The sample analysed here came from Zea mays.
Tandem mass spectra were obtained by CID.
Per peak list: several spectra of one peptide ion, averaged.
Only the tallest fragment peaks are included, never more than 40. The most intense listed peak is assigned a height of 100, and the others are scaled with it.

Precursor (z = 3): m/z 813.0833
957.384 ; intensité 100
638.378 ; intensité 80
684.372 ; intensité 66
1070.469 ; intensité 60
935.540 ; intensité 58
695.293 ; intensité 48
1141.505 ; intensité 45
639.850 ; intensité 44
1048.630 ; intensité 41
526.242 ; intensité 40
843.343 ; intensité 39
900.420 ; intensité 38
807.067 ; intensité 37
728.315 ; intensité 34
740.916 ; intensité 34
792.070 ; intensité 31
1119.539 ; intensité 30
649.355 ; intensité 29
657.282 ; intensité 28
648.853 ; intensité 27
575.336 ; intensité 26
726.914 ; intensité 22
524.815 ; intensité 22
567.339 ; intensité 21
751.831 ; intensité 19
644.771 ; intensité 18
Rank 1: AKPELVPSLLTM(ox)ALNDAMTYDK (99%)
Modified residues: oxidation on M12; Molecular formula: C107H177N25O35S2; Calculated monoisotopic mass: 2436.2280 Da; Explained intensity: 93%; Order not shown by the fragments: A1-K2, P3-V6, P7-L9, T19-K22
Fragment ions: 526.242 = y4+, 657.282 = y5+, 728.315 = y6+, 843.343 = y7+, 957.384 = y8+, 1070.469 = y9+, 1141.505 = y10+, 644.771 = y11++, 695.293 = y12++, 751.831 = y13++, 900.420 = y16++, 1119.539 = y20++, 638.378 = b6+, 935.540 = b9+, 1048.630 = b10+, 524.815 = b10++, 575.336 = b11++, 648.853 = b12++, 684.372 = b13++, 740.916 = b14++, 639.850 = b12-H2O++, 807.067 = parent-H2O+++, 649.355 = b12++ M+1